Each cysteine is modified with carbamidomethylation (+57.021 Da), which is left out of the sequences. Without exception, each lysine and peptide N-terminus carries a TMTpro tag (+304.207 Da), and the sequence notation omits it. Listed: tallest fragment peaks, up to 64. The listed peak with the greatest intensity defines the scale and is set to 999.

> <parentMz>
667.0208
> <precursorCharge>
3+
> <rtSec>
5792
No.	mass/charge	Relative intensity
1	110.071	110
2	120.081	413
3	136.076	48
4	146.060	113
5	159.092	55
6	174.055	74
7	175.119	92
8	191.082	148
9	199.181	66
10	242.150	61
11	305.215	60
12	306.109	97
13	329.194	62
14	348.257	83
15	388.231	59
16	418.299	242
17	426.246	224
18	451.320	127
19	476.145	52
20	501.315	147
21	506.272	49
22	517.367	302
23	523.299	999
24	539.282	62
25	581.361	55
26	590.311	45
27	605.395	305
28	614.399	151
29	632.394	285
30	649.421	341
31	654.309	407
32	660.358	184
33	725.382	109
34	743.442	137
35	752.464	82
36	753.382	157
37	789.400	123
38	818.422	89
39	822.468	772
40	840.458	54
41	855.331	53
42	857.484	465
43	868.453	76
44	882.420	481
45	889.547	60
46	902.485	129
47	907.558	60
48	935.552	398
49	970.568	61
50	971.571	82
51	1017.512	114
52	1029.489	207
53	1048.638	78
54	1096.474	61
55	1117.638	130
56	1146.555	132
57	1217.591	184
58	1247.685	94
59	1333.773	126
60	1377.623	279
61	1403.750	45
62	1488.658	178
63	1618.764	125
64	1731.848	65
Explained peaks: y1 +R (175.119), y3 +NV (388.231), y4 +L (501.315), y5 +I (614.399), y6 +E (743.442), y7 +N (857.484), y8 +I (970.568), y9 +F (1117.638), b2 +SM[Oxidation] (539.282), b3 +D (654.309), b4 +V (753.382), b5 +E (882.420), b6 +F (1029.489), y7-NH3 (840.458), b3-CH4SO (590.311), b5-CH4SO (818.422), a4 (725.382), immonium F (120.081), intact tag (305.215)
Proposed peptides:
* SM[Oxidation]DVEFINEILNVR | 99%
Mass error: -0.5 ppm | Matched intensity: 31% | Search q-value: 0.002 | Precursor neutral mass: 1998.041 Da | Specificity: one end was not made by the enzyme

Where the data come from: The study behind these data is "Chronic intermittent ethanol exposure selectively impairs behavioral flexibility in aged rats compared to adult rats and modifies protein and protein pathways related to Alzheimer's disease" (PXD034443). Sample: Rattus norvegicus. Conditions of this sample: material: hippocampus; time: aged (70 weeks old at start); tmt mix: ethanol gavage and water gavage rats; fraction: 7. Protease used: trypsin. Acquisition instrument: Q Exactive HF.